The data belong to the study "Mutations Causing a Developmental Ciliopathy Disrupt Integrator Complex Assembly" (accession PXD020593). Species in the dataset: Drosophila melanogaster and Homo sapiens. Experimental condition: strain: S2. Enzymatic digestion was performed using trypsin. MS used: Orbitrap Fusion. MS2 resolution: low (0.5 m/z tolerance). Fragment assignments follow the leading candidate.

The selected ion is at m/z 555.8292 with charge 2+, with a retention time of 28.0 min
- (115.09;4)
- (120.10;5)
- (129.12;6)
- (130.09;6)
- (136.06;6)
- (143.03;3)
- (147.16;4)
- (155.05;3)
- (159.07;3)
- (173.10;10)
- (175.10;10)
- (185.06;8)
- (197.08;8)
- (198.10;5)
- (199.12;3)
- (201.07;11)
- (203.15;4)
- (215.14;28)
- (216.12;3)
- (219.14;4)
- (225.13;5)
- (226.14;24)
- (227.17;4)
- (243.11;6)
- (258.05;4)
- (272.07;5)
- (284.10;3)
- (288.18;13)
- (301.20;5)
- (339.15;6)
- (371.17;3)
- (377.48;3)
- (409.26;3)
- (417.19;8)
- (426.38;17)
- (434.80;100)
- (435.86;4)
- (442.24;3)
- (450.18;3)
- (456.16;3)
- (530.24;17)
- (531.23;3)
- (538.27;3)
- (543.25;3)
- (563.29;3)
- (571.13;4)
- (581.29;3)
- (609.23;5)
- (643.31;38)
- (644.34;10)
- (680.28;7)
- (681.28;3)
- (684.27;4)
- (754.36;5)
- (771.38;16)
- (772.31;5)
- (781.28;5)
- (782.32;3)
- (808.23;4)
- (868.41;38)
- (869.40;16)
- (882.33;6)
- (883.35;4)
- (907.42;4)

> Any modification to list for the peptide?
None to report.

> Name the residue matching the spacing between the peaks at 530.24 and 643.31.
The distance between the peaks is 113.07, which fits the residue mass of leucine or isoleucine (L/I), 113.08.

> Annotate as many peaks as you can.
175.10 = y1, 215.14 = a2, 225.13 = b2-H2O, 243.11 = b2, 288.18 = y2, 417.19 = y3, 434.80 = y7++, 450.18 = b4-H2O, 530.24 = y4, 531.23 = y4 isotope, 563.29 = b5-H2O, 581.29 = b5, 643.31 = y5, 644.34 = y5 isotope, 754.36 = y6-NH3, 771.38 = y6, 772.31 = y6 isotope, 868.41 = y7, 869.40 = y7 isotope

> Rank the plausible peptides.
  ELPQLLELR (confident, 99%)

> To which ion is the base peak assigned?
m/z 434.80 corresponds to y7++, i.e. the last 7 residues (PQLLELR), charge 2+.

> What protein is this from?
LD23158p (Dmel\CG2247, Q9VYW5, Drosophila melanogaster), residues 752 to 760.

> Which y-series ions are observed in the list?
y1, y2, y3, y4, y5, y6 and y7.

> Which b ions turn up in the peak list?
b2 and b5.